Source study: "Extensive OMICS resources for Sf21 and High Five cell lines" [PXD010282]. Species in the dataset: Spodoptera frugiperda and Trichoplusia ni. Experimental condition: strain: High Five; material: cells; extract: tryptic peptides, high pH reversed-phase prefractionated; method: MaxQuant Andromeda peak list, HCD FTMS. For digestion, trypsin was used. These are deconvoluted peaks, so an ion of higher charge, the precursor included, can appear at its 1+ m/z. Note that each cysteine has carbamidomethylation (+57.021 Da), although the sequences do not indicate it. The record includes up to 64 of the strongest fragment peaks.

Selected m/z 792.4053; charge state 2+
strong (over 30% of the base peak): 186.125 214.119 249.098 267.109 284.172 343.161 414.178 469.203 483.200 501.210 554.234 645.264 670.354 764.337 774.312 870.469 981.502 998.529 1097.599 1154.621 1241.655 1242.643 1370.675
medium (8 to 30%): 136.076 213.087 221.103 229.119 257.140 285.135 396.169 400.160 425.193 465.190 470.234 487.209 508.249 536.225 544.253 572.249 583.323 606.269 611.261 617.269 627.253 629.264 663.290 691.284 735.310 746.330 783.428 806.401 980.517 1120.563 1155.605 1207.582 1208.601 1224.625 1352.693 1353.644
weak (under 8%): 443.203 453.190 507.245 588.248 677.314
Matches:
  [Carbamyl]-AVESGVQSLSLGEHK (prob. 0.85)
Modified residues: carbamylation on the N-terminus
Formula: C66H110N20O25
Mass error: +0.6 ppm
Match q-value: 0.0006
Species: Trichoplusia ni
Neutral mass: 1582.796 Da
Order not shown by the fragments: A1-V2, G12-E13, H14-K15
Annotation: a2 = 186.125 | b2 = 214.119 | internal VE = 229.119 | internal EH-H2O = 249.098 | internal EH = 267.109 | y2 = 284.172 | b3 = 343.161 | b5-H2O = 469.203 | y4 = 470.234 | b5 = 487.209 | y5 = 583.323 | y6 = 670.354 | y7 = 783.428 | y8 = 870.469 | y9-H2O = 980.517 | y9-NH3 = 981.502 | y9 = 998.529 | y10 = 1097.599 | y11 = 1154.621 | y12-NH3 = 1224.625 | y12 = 1241.655 | y13-H2O = 1352.693 | y13-NH3 = 1353.644 | y13 = 1370.675